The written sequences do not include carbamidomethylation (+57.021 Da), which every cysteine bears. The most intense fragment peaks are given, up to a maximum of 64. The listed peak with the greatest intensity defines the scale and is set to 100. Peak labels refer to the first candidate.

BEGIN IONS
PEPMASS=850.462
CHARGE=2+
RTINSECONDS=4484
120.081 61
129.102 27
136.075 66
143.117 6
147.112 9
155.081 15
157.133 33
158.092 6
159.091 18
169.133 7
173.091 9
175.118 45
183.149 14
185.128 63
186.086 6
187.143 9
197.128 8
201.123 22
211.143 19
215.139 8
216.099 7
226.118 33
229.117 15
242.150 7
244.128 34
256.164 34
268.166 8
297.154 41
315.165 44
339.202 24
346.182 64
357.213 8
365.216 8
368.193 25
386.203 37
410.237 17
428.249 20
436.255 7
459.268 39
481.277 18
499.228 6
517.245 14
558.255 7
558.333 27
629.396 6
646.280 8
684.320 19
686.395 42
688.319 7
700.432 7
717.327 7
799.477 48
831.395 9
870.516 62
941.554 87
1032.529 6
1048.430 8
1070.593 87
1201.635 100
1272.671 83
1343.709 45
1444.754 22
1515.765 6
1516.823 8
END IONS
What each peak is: 155.081 = int(AT-H2O) | 157.133 = a2 | 158.092 = y1-NH3 | 173.091 = int(AT) | 175.118 = y1 | 185.128 = b2 | 226.118 = int(AAT-H2O) | 242.150 = int(LQ) | 244.128 = int(AAT) | 256.164 = b3 | 315.165 = int(AATA) | 339.202 = b4-H2O | 346.182 = y3 | 357.213 = b4 | 410.237 = b5-H2O | 428.249 = b5 | 459.268 = y4 | 481.277 = b6-H2O | 558.333 = y5 | 686.395 = y6 | 799.477 = y7 | 870.516 = y8 | 941.554 = y9 | 1070.593 = y10 | 1201.635 = y11 | 1272.671 = y12 | 1343.709 = y13 | 1444.754 = y14
Possible peptides:
1) IAATAAMEAALQVIGNR [secure]
Chemical formula: C72H126N22O23S | Calculated mass: 1698.9087 Da | Share of listed intensity explained: 67%

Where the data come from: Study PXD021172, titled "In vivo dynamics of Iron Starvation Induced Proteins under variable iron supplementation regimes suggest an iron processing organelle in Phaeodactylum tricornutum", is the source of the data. The sample originates from Phaeodactylum tricornutum. Experimental condition: material: cells. The peptides result from digestion with trypsin. Instrument for these spectra: Q Exactive Plus.